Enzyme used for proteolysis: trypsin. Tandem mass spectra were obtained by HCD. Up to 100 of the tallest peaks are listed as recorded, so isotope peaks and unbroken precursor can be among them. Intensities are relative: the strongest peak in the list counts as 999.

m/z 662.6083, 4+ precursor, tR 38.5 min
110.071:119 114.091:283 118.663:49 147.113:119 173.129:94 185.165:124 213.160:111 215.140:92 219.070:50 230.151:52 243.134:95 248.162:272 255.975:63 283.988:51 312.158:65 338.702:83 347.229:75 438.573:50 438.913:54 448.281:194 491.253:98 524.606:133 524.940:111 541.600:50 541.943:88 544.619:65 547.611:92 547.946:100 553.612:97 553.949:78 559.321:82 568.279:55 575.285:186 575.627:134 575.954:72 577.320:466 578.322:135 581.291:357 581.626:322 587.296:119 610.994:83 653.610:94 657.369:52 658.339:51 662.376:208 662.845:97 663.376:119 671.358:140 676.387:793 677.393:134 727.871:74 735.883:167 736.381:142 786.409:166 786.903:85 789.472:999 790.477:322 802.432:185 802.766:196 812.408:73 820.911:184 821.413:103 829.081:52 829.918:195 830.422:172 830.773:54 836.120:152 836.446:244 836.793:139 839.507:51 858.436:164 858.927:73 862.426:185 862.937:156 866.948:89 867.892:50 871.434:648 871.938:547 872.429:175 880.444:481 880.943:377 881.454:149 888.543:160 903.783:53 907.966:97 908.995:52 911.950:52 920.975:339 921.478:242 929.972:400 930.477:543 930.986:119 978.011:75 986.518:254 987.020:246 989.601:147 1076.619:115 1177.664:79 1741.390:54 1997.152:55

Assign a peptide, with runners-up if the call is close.
(ac)-VTGPRLSGGHSLHETSTVLVETVTK
Estimated confidence: very strong, 99%

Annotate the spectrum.
789.472  y7
676.387  y6
871.434  b17-H2O^2
871.938  b17-H2O^2+i
930.477  b18^2+i
880.444  b17^2
577.320  y5
929.972  b18^2
880.943  b17^2+i
920.975  b18-H2O^2
790.477  y7+i
114.091  a1
248.162  y2
986.518  b19^2
987.020  b19^2+i
921.478  b18-H2O^2+i
802.766  y23^3+i
829.918  b16^2
448.281  y4
802.432  y23^3
820.911  b16-H2O^2
830.422  b16^2+i
735.883  b14^2
786.409  b15^2
888.543  y8
836.120  y24^3
989.601  y9
736.381  b14^2+i
671.358  b13^2
578.322  y5+i
677.393  y6+i
524.606  b15^3
185.165  int. VL-CO
587.296  b17^3
930.986  b18^2+2i
147.113  y1
110.071  imm. H
1076.619  y10
213.160  int. VL
524.940  b15^3+i
821.413  b16-H2O^2+i
553.612  b16^3
243.134  b2
215.140  a2
338.702  y6^2
1177.664  y11
553.949  b16^3+i
978.011  b19-NH3^2
347.229  y3
230.151  y2-H2O
658.339  p-NH3^4

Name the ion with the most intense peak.
The ion at m/z 789.472 is y7, corresponding to the last 7 residues (LVETVTK), charge 1+.

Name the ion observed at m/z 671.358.
The peak at m/z 671.358 is b13^2: the first 13 residues (VTGPRLSGGHSLH), charge 2+.

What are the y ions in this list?
y1, y2, y3, y4, y5, y6, y7, y8, y9, y10, y11, y23 and y24.

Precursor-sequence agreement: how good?
Calc. m/z 662.6067, error +2.4 ppm.